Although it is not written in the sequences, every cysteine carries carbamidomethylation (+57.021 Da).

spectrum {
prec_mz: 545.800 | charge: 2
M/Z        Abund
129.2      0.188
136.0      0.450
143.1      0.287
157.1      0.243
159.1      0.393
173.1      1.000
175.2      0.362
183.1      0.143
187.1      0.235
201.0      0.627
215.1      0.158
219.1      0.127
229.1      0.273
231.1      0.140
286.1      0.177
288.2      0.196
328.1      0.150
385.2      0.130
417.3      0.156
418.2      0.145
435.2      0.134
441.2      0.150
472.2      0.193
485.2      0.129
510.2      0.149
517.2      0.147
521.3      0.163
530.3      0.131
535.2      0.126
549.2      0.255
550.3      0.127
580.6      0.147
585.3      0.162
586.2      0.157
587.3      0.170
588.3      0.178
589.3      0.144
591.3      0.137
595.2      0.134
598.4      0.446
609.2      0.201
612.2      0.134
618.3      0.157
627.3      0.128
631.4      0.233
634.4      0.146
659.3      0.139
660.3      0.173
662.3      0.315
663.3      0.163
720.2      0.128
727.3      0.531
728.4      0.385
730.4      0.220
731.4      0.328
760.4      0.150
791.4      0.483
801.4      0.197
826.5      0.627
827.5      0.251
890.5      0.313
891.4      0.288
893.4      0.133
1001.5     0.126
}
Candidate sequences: {"SLVELNM(ox)IR": 0.99}
Calculated monoisotopic mass: 1089.5852 Da
Intensity explained: 29%
Backbone bonds with an ion: 7 of 8
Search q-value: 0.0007
Protein's organism: Trichodesmium erythraeum
Precursor neutral mass: 1089.585 Da
Residues whose order the peaks leave open: S1-L2
What each peak is: a2 (173.1) | b2 (201.0) | y6 (791.4) | y1 (175.2) | y5 (662.3) | y7 (890.5) | y4 (549.2) | y1-H2O (157.1) | y2 (288.2) | y5 iso1 (663.3) | y3-H2O (417.3) | b2-H2O (183.1) | y3 (435.2)

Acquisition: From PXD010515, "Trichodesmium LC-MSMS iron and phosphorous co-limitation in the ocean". The sample comes from Trichodesmium erythraeum IMS101. enzyme=trypsin. Analysis was carried out on Orbitrap Fusion. The fragment scans are low resolution (about ±0.5 m/z).